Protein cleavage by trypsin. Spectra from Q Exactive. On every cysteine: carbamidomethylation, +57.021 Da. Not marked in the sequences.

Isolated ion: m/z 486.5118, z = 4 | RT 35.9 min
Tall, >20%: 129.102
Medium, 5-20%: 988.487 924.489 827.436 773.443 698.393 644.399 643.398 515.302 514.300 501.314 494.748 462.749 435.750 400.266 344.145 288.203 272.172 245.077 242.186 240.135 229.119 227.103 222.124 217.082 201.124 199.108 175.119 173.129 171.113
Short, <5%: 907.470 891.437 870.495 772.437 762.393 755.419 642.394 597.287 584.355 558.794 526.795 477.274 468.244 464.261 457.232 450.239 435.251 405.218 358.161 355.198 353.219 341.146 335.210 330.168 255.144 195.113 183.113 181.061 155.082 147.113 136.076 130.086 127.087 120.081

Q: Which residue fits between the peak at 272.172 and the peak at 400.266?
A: Observed 128.094, residue mass 128.095, matched to lysine (K).

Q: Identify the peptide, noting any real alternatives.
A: EKLDEVLKPENM[+15.9949]TKPR
Assignment confidence: 0.99

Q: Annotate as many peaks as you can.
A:
y1 175.119
b2-H2O 240.135
y2-NH3 255.144
y2 272.172
y8+++ 330.168
internal PEN 341.146
internal DEV 344.145
b3-H2O 353.219
internal KPE 355.198
internal LDE 358.161
y3 400.266
internal LDEV 457.232
y8-CH4SO++ 462.749
b4-H2O 468.244
y8++ 494.748
y4 501.314
y9-CH4SO++ 526.795
y9++ 558.794
y5-CH4SO 584.355
b5-H2O 597.287
y6-CH4SO 698.393
y6 762.393
y7-CH4SO 827.436
y7 891.437
y8-CH4SO 924.489
y8 988.487

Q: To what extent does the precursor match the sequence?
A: The calculated m/z comes out at 486.5121, for an error of -0.7 ppm.